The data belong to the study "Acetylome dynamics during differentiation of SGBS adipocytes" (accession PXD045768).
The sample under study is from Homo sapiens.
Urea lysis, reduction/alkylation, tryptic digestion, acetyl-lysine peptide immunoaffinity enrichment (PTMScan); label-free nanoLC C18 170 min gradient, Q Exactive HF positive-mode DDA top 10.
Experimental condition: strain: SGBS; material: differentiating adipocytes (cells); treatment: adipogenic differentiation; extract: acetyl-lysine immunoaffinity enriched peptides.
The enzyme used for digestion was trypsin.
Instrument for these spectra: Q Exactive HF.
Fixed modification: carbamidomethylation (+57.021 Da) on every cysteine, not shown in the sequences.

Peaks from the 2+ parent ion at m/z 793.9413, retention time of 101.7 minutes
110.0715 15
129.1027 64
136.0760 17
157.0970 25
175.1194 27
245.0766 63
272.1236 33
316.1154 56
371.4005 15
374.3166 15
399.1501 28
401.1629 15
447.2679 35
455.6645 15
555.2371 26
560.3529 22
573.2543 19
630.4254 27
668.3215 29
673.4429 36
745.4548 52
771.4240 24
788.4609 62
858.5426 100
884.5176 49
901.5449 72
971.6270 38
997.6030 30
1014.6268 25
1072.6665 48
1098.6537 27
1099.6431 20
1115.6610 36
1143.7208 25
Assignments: 901.5449 y7; 129.1027 a2; 245.0766 int DE; 788.4609 y6; 316.1154 int DEA; 884.5176 y7-NH3; 1115.6610 y9; 673.4429 y5; 447.2679 y3; 272.1236 b3; 997.6030 y8-NH3; 668.3215 b7-H2O; 1098.6537 y9-NH3; 175.1194 y1; 555.2371 b6-H2O; 1014.6268 y8; 157.0970 b2; 771.4240 y6-NH3; 560.3529 y4; 573.2543 b6; 401.1629 b4
Candidate: GVDEATIIDILTK[+43.0058]R
How sure: highly likely, 90%
Other contenders: none close
Formula: C68H119N19O24
Cleavages seen: 11 of 13
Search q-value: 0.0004
From protein: Annexin A1 (ANXA1, P04083)
Species: Homo sapiens
Neutral mass: 1585.868 Da
Residues the ladder does not order: G1-V2, T12-K13